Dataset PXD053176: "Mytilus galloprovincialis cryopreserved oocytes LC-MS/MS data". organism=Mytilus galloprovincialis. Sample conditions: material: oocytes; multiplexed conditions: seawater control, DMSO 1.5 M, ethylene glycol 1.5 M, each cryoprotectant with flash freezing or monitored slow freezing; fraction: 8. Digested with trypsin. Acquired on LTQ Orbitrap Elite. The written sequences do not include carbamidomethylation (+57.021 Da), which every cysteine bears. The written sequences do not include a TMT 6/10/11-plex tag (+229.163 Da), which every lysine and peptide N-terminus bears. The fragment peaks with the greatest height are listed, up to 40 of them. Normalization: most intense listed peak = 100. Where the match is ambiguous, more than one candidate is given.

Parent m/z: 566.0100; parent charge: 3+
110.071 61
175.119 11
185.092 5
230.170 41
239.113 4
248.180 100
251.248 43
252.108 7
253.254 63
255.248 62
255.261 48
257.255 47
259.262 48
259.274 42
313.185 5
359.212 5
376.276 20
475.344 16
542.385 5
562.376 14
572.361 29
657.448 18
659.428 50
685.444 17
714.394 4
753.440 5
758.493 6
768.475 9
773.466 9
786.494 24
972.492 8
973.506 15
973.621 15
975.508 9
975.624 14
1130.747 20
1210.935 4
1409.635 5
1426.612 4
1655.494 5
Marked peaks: 376.276: y1, 475.344: y2, 562.376: y3, 659.428: y4, 773.466: y5, 572.361: b4, 685.444: b5, 786.494: b6, 768.475: b6-H2O, 657.448: a5, 758.493: a6, 110.071: H immonium, 230.170: cleaved tag
Proposed peptide: LTAGITHNPSVK (0.90)
Modified residues: only the fixed ones
Formula: C70[13C]8H132N18[15N]2O21
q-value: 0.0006
Protein's organism: Mytilus galloprovincialis
Observed mass: 1695.008 Da